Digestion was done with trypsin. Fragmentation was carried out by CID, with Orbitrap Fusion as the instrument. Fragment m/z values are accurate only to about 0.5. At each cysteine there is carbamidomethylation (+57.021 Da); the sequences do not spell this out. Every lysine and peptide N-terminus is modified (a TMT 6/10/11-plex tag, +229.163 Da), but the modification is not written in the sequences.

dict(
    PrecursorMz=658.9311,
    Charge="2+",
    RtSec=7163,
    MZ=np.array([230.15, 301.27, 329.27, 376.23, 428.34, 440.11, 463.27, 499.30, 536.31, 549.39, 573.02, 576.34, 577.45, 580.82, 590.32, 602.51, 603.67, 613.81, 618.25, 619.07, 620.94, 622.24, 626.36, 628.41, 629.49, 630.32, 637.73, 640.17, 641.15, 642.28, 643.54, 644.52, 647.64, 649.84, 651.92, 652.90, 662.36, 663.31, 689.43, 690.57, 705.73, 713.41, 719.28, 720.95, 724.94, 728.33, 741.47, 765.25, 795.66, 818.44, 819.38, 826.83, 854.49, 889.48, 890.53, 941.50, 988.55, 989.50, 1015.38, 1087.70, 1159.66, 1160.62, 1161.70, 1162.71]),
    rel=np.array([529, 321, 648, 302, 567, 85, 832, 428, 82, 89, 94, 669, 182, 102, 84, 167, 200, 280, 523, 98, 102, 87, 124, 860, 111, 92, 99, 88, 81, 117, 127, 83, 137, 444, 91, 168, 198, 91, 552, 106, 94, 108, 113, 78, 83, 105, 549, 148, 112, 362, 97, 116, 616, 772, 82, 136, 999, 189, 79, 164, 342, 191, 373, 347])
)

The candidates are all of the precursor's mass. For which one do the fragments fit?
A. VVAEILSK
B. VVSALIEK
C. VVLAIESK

A, sequence VVAEILSK. Matched b and y ions per candidate: 14 for A, 7 for B and 9 for C.

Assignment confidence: 0.99
Ion assignments:
301.27: a1+
329.27: b1+
376.23: y1+
428.34: b2+
463.27: y2+
499.30: b3+
576.34: y3+
577.45: y3+ iso1
628.41: b4+
629.49: b4+ iso1
649.84: precursor-H2O++
689.43: y4+
690.57: y4+ iso1
713.41: a5+
741.47: b5+
818.44: y5+
819.38: y5+ iso1
854.49: b6+
889.48: y6+
890.53: y6+ iso1
941.50: b7+
988.55: y7+
989.50: y7+ iso1